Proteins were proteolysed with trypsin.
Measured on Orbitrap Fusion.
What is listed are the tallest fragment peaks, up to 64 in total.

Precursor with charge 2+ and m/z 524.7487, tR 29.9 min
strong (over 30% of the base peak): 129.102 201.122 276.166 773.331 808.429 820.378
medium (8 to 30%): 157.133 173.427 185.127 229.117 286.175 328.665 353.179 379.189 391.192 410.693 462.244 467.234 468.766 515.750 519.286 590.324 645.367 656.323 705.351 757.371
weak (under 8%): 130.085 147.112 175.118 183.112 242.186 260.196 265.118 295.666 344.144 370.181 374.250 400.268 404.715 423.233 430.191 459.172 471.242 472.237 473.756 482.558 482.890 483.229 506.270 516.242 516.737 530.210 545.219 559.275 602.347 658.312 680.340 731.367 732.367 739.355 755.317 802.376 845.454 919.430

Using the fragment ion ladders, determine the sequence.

Precursor at m/z 524.7487 and 2+, hence neutral mass 1047.483 Da.

Reading the y ions from the C-terminus, with water plus a proton (19.018) as the start:
y1 175.118: +156.100 = R
y2 276.166: +101.048 = T
y3 391.192: +115.026 = D
y4 519.286: +128.094 = K
y5 590.324: +71.038 = A
y6 705.351: +115.027 = D
y7 820.378: +115.027 = D
Mass difference, last y ion to MH+: 228.11 = possibly D + L/I, or E + V, or M + P

Here is the b series, read from the N-terminus and starting from a proton (1.007):
b2 229.117: +228.110 = possibly D + L/I, or E + V, or M + P
b3 344.144: +115.027 = D
b4 459.172: +115.028 = D
b5 530.210: +71.038 = A
b7 773.331: +243.121 = possibly D + K, or R + S
Delta mass, final b ion to full peptide (MH+ minus water): 257.15 = possibly E + K, or R + T

What the steps support is [228.110 Da]DDAKDTR; they leave the rest open.

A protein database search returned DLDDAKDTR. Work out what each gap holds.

228.110 = DL (calculated 228.111)
Its calculated mass is 1047.483 Da, and the precursor gives 1047.483.

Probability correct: 99%
Assigned peaks: y1 at 175.118, a2 at 201.122, b2 at 229.117, y2 at 276.166, y5^2 at 295.666, b3 at 344.144, y6^2 at 353.179, y3 at 391.192, y7^2 at 410.693, internal DDAK at 430.191, b4 at 459.172, y8^2 at 467.234, y4 at 519.286, b5 at 530.210, y5 at 590.324, y6 at 705.351, b7-18 at 755.317, b7 at 773.331, y7 at 820.378